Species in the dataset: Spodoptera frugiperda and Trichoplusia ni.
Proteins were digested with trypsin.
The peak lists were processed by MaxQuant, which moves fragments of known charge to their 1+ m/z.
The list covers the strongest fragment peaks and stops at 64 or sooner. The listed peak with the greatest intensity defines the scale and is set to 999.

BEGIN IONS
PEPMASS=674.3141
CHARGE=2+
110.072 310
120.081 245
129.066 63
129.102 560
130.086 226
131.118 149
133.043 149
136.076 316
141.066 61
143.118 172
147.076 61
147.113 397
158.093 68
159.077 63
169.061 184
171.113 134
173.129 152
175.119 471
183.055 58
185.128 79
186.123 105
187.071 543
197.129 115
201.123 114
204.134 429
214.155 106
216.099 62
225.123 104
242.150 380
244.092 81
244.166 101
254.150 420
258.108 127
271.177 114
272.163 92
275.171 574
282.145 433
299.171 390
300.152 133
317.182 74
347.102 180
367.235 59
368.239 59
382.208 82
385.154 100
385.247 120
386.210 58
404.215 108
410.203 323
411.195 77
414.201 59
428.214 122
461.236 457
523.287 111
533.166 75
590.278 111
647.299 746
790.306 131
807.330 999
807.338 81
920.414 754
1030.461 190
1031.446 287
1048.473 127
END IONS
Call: EGLQLC(cam)GEGEAGK (confidence 99%)
Formula: C54H90N16O22S
Monoisotopic mass: 1346.6136 Da
Matched intensity: 72%
Bond coverage: 11 of 12
Neutral mass: 1346.614 Da
Cleavage: one end was not made by the enzyme
Stretches of unproven order: E1-G2
What each peak is: {"AG internal": 129.066, "y1-H2O": 129.102, "y1-NH3": 130.086, "imm. C(cam)": 133.043, "GL-CO internal": 143.118, "y1": 147.113, "a2": 159.077, "b2-H2O": 169.061, "GL internal": 171.113, "y2-H2O": 186.123, "b2": 187.071, "y2": 204.134, "LQ-CO internal": 214.155, "LQ internal": 242.150, "GEG internal": 244.092, "GEA internal": 258.108, "a3": 272.163, "y3": 275.171, "b3-H2O": 282.145, "GLQ internal": 299.171, "b3": 300.152, "C(cam)GE internal": 347.102, "y4": 404.215, "b4-H2O": 410.203, "b4": 428.214, "y5": 461.236, "b5-H2O": 523.287, "y6": 590.278, "y7": 647.299, "y8-NH3": 790.306, "y8": 807.330, "y9": 920.414, "y10-H2O": 1030.461, "y10-NH3": 1031.446, "y10": 1048.473}